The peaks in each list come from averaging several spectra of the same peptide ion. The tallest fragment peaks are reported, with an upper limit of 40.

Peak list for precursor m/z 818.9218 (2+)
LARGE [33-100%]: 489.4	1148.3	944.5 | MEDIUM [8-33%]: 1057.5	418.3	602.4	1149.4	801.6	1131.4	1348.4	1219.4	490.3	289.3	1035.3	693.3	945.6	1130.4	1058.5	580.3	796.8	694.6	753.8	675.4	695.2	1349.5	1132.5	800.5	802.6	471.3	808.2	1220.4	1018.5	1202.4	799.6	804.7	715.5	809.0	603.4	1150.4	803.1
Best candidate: TFM(ox)ALLDNLLAENR
Reliability: very high, 99%
Backbone bonds with an ion: 8 of 13 | Protein: Cytochrome P450 2D1 (Cyp2d1, P10633) | Position in protein: 249-262 | Protein's organism: Rattus norvegicus | Order not shown by the fragments: T1-L5, N13-R14
Ions assigned: 289.3 = y2 | 418.3 = y3 | 489.4 = y4 | 602.4 = y5 | 715.5 = y6 | 944.5 = y8 | 1057.5 = y9 | 580.3 = b5 | 693.3 = b6 | 808.2 = b7 | 1035.3 = b9 | 1148.3 = b10 | 1219.4 = b11 | 471.3 = y4-H2O | 675.4 = b6-H2O | 1018.5 = b9-NH3 | 490.3 = y4+i | 603.4 = y5+i | 945.6 = y8+i | 1058.5 = y9+i | 1149.4 = b10+i | 1220.4 = b11+i

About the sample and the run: The biological source of the sample is Rattus norvegicus. The data were collected using CID fragmentation. Fragment masses are of low resolution, good to about 0.5 m/z.